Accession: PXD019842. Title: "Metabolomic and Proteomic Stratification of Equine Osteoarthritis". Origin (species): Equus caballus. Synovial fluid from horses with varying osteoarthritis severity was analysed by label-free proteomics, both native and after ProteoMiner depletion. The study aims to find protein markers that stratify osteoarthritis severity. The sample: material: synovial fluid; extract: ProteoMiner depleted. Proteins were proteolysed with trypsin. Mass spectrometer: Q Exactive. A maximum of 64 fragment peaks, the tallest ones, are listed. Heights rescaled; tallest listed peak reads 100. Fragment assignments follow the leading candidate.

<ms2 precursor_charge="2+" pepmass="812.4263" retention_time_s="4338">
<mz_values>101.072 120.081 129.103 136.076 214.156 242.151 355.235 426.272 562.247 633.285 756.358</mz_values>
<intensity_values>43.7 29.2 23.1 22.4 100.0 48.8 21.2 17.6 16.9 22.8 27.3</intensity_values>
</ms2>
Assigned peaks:
562.25 y(5)
633.29 y(6) +A
242.15 b(2) +[+57.0215]-AL
355.24 b(3) +L
426.27 b(4) +A
129.10 y(1)-18
101.07 a(1)
214.16 a(2)
120.08 imm F
136.08 imm Y
Ranked matches: {"[+57.0215]-ALLAYAFALAGDQDK": "possible"}
Measured neutral mass: 1622.838 Da